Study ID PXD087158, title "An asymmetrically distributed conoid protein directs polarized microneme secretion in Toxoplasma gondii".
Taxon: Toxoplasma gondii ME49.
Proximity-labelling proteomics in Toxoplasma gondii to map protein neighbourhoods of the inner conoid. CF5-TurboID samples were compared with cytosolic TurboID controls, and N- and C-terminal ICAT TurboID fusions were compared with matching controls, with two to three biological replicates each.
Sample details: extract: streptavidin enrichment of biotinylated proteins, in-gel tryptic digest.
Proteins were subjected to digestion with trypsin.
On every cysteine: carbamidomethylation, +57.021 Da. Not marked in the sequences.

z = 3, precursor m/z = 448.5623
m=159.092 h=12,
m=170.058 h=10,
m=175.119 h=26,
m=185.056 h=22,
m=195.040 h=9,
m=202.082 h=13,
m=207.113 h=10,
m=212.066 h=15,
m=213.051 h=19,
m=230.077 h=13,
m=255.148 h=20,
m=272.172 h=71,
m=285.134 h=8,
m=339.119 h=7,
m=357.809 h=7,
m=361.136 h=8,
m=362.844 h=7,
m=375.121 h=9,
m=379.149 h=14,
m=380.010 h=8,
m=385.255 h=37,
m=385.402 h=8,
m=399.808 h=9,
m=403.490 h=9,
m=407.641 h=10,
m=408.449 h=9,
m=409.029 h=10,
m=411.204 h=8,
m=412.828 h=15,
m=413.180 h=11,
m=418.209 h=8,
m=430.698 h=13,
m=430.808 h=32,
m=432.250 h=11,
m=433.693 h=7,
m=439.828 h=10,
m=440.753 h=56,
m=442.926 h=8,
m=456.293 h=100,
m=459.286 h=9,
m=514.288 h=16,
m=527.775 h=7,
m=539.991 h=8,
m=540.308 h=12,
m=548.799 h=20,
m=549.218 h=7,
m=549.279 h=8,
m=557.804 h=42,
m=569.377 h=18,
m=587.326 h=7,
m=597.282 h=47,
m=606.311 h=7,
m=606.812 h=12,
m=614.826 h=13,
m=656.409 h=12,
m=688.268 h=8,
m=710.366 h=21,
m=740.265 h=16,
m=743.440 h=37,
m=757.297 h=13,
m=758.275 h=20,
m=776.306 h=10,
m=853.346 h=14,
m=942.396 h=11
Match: DNSFHSSLALPR
ID confidence: firm
Modified residues: none
Formula: C58H90N18O19
Precursor error: +1.6 ppm
Matched intensity: 56%
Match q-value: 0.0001
Protein match: Uncharacterized protein (TGME49_203780, S8GE26)
Residues: 132-143
Taxon: Toxoplasma gondii
Residues the ladder does not order: none
What each peak is:
m=159.092 h=12 (n/a),
m=170.058 h=10 (n/a),
m=175.119 h=26 (y1),
m=185.056 h=22 (n/a),
m=195.040 h=9 (n/a),
m=202.082 h=13 (a2),
m=207.113 h=10 (n/a),
m=212.066 h=15 (b2-18),
m=213.051 h=19 (b2-17),
m=230.077 h=13 (b2),
m=255.148 h=20 (y2-17),
m=272.172 h=71 (y2),
m=285.134 h=8 (internal FH),
m=339.119 h=7 (n/a),
m=357.809 h=7 (n/a),
m=361.136 h=8 (n/a),
m=362.844 h=7 (n/a),
m=375.121 h=9 (n/a),
m=379.149 h=14 (b7-18^2),
m=380.010 h=8 (n/a),
m=385.255 h=37 (y3),
m=385.402 h=8 (n/a),
m=399.808 h=9 (n/a),
m=403.490 h=9 (n/a),
m=407.641 h=10 (n/a),
m=408.449 h=9 (n/a),
m=409.029 h=10 (n/a),
m=411.204 h=8 (n/a),
m=412.828 h=15 (n/a),
m=413.180 h=11 (n/a),
m=418.209 h=8 (n/a),
m=430.698 h=13 (n/a),
m=430.808 h=32 (n/a),
m=432.250 h=11 (n/a),
m=433.693 h=7 (n/a),
m=439.828 h=10 (n/a),
m=440.753 h=56 (y8^2),
m=442.926 h=8 (n/a),
m=456.293 h=100 (y4),
m=459.286 h=9 (n/a),
m=514.288 h=16 (y9^2),
m=527.775 h=7 (n/a),
m=539.991 h=8 (n/a),
m=540.308 h=12 (n/a),
m=548.799 h=20 (y10-18^2),
m=549.218 h=7 (n/a),
m=549.279 h=8 (n/a),
m=557.804 h=42 (y10^2),
m=569.377 h=18 (y5),
m=587.326 h=7 (n/a),
m=597.282 h=47 (n/a),
m=606.311 h=7 (y11-17^2),
m=606.812 h=12 (n/a),
m=614.826 h=13 (y11^2),
m=656.409 h=12 (y6),
m=688.268 h=8 (b6),
m=710.366 h=21 (n/a),
m=740.265 h=16 (n/a),
m=743.440 h=37 (y7),
m=757.297 h=13 (b7-18),
m=758.275 h=20 (b7-17),
m=776.306 h=10 (n/a),
m=853.346 h=14 (n/a),
m=942.396 h=11 (b9-17)